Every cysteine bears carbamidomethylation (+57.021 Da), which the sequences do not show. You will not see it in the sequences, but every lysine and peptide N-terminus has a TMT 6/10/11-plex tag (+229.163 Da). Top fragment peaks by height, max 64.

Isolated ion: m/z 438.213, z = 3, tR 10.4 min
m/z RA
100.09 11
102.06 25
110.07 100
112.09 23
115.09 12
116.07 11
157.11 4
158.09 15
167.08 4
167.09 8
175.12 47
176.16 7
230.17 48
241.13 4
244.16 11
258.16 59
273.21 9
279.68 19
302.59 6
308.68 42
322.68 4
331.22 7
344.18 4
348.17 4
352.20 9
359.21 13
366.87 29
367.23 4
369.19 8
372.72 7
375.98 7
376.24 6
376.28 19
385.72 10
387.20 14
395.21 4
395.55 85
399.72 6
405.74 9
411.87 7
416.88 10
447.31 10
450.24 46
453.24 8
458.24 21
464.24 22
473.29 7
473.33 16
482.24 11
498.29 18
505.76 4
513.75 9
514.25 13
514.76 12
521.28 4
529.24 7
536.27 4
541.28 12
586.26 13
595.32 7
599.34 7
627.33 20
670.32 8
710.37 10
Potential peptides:
  EREM(ox)AEM(ox)R	very likely, 95%
Modifications: oxidation on M4 and oxidation on M7; Monoisotopic mass: 1311.6114 Da; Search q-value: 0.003; Neutral mass: 1311.617 Da; Order not fixed by the main ion series: M4-M7
Interpreted peaks: 175.12 is y(1)+ | 359.21 is b(1)+ | 258.16 is b(2)++ | 322.68 is b(3)++ | 157.11 is y(1)-H2O+ | 158.09 is y(1)-NH3+ | 458.24 is y(4)-CH4SO+ | 498.29 is b(2)-NH3+ | 627.33 is b(3)-NH3+ | 387.20 is b(4)-H2O++ | 331.22 is a(1)+ | 416.88 is prec-CH4SO+++ | 102.06 is Imm-E | 112.09 is Imm-R-NH3 | 230.17 is cleaved tag

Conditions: Sample species: Mus musculus. Experimental condition: material: skeletal muscle. Digest: trypsin. Acquired on Q Exactive HF.